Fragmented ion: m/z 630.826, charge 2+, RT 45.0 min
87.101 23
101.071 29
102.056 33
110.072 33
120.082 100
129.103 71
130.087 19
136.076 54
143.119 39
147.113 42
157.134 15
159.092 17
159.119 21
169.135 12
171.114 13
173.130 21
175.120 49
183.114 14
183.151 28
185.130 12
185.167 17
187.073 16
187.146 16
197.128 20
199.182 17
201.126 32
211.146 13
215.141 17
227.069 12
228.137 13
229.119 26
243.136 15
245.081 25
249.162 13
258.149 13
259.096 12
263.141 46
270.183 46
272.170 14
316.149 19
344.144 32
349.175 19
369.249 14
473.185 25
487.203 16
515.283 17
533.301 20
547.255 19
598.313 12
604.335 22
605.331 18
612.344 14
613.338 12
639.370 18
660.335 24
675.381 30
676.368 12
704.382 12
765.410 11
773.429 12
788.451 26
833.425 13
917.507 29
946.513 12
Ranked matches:
* (fo)-SEVELAAALSDK (fairly confident, 85%)
* something else (doubtful, 15%)
Modified residues: formylation on the N-terminus; Molecular formula: C53H89N13O22; Backbone bonds with an ion: 8 of 11; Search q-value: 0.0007; From protein: Lamin-B2 (LMNB2, Q03252); Location: 159-170; Order not shown by the fragments: S1-E2, A8-L9, S10-D11
Ion assignments: {"y1": 147.113, "y3": 349.175, "y5": 533.301, "y6": 604.335, "y7": 675.381, "y8": 788.451, "y9": 917.507, "b2": 245.081, "b3": 344.144, "b4": 473.185, "y1-H2O": 129.103, "y1-NH3": 130.087, "y5-H2O": 515.283, "b2-H2O": 227.069, "a3": 316.149, "imm E": 102.056}

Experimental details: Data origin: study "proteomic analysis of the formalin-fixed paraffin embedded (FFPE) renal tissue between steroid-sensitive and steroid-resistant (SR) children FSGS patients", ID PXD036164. Species of origin: Homo sapiens. The proteins were cleaved with trypsin. Fragmentation: HCD; instrument: Q Exactive HF.